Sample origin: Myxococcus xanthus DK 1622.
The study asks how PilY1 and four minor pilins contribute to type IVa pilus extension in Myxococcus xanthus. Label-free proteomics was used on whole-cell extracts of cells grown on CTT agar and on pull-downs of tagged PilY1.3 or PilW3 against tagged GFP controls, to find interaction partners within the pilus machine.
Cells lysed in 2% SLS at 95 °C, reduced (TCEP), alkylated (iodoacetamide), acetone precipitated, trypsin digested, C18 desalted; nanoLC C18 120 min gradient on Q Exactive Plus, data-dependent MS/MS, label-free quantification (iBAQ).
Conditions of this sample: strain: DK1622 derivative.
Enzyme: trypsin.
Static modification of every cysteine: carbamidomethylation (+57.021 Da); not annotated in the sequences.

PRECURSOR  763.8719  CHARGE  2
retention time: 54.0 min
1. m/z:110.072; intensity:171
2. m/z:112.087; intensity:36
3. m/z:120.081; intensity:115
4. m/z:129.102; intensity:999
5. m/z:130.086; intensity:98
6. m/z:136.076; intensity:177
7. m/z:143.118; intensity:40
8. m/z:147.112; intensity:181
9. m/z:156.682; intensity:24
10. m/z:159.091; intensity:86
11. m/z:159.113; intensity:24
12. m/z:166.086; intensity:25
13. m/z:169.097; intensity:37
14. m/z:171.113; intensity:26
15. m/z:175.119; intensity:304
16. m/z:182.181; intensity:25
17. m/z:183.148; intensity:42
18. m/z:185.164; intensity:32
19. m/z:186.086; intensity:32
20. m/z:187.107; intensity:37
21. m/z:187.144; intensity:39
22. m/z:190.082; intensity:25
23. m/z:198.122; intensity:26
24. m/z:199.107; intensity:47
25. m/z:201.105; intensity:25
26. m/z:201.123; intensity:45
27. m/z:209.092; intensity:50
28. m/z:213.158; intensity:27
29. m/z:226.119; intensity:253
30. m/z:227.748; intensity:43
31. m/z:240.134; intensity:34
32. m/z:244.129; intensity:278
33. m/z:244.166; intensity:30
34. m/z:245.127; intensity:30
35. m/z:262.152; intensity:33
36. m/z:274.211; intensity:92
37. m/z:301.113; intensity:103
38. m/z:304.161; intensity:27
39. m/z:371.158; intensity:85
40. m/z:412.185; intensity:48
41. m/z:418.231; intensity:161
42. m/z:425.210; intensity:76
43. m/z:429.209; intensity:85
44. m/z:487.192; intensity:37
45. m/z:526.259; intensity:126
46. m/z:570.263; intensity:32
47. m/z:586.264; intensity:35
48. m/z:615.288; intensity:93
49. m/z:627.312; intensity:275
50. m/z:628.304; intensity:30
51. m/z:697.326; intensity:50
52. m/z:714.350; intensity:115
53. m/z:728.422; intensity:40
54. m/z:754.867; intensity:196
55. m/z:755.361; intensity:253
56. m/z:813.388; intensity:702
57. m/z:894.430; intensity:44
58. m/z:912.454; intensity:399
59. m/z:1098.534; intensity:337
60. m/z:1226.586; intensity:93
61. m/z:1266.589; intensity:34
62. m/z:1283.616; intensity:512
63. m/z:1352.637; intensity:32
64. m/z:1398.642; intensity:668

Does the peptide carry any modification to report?
Yes. Present: deamidation on N2.

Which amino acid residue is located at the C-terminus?
Arginine, written R.

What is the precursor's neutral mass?
From (m/z − 1.00728) × 2 we get 1525.729 Da.

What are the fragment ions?
| m/z | ion |
|---|---|
| 175.119 | y1 +R |
| 262.152 | y2 +S |
| 425.210 | y3 +Y |
| 526.259 | y4 +T |
| 627.312 | y5 +T |
| 813.388 | y6 +W |
| 912.454 | y7 +V |
| 1098.534 | y8 +W |
| 1226.586 | y9 +Q |
| 1283.616 | y10 +G |
| 1398.642 | y11 +N[Deamidated] |
| 244.129 | b2 +KN[Deamidated] |
| 429.209 | b4 +GQ |
| 615.288 | b5 +W |
| 714.350 | b6 +V |
| 1352.637 | b11 |
| 245.127 | y2-17 |
| 1266.589 | y10-17 |
| 226.119 | b2-18 |
| 412.185 | b4-17 |
| 697.326 | b6-17 |
| 754.867 | prec-18^2 |
| 755.361 | prec-17^2 |
| 186.086 | internal-GQ |
| 301.113 | internal-N[Deamidated]GQ |
| 487.192 | internal-N[Deamidated]GQW |
| 112.087 | imm R-17 |
| 136.076 | imm Y |
| 159.091 | imm W |

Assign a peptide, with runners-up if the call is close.
* KN[Deamidated]GQWVWTTYSR: 99%

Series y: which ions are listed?
y1, y2, y3, y4, y5, y6, y7, y8, y9, y10 and y11.

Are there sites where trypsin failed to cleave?
Number missed: 1, directly after K1.

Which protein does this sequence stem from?
Long-chain-fatty-acid--CoA ligase (MXAN_2536, Q1D9B8), residues 30 to 41.

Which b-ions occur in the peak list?
b2, b4, b5, b6 and b11.